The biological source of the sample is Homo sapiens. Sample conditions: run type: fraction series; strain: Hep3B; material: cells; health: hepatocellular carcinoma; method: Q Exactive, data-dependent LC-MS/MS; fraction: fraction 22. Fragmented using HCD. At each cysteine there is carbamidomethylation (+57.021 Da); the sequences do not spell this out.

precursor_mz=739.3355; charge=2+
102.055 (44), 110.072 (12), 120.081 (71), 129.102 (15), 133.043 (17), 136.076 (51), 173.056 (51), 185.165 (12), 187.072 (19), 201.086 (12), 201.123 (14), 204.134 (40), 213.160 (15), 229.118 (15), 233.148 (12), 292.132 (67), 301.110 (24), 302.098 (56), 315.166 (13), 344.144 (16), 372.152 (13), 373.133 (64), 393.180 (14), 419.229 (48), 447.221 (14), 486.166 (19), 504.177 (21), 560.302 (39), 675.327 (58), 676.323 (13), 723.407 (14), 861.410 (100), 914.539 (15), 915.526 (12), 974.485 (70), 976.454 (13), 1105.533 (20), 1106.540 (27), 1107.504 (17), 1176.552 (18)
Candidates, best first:
* DGQ[Deamidated]AMLWDLNEGK, probability 99%
PTMs: deamidation on Q3 | Chemical formula: C63H96N16O23S | Share of listed intensity explained: 61% | Backbone bonds with an ion: 9 of 12 | Source protein: Small ribosomal subunit protein RACK1 (RACK1, P63244) | Residues: 213-225 | Taxon: Homo sapiens | Observed mass: 1476.656 Da
Fragment assignments:
204.134 y2
447.221 y4
560.302 y5
675.327 y6
861.410 y7
974.485 y8
1105.533 y9
1176.552 y10
173.056 b2
302.098 b3
373.133 b4
504.177 b5
129.102 y1-18
315.166 y3-18
486.166 b5-18
187.072 internal-GQ[Deamidated]
201.086 internal-Q[Deamidated]A
201.123 internal-DL-28
229.118 internal-DL
102.055 Imm-E
1106.540 y9 M+1